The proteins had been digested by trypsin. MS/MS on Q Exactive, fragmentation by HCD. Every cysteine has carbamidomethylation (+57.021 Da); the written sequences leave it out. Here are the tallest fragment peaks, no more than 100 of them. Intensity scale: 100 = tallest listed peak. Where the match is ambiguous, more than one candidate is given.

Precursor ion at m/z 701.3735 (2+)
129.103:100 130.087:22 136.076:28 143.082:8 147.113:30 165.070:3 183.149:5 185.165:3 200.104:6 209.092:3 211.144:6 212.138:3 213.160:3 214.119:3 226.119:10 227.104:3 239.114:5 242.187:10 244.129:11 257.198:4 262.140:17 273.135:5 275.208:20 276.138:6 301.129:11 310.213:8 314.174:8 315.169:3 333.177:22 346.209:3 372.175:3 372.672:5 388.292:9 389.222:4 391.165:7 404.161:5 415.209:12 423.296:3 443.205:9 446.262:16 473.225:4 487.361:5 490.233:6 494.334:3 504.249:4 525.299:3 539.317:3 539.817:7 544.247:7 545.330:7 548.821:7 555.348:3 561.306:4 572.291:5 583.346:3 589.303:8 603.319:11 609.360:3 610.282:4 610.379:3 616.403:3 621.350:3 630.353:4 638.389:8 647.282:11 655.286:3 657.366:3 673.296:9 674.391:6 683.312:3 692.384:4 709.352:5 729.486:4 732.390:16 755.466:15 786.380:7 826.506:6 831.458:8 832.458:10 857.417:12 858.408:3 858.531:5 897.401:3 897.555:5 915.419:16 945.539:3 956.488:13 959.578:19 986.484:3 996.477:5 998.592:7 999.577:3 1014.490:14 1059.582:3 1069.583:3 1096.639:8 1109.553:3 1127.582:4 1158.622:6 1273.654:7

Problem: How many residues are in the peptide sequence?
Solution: Its length is 13 residues.

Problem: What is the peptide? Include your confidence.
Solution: KDCTAAPIVIADK (99%)

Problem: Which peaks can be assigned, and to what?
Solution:
147.113: y1
262.140: y2
333.177: y3
446.262: y4
545.330: y5
755.466: y7
826.506: y8
998.592: y10
1158.622: y11
1273.654: y12
244.129: b2
404.161: b3
647.282: b6
372.672: b7²⁺
857.417: b8
956.488: b9
129.103: y1-H2O
130.087: y1-NH3
315.169: y3-H2O
226.119: b2-H2O
227.104: b2-NH3
310.213: int PIV
423.296: int PIVI
494.334: int PIVIA
609.360: int PIVIAD

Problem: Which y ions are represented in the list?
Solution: y1, y2, y3, y4, y5, y7, y8, y10, y11 and y12.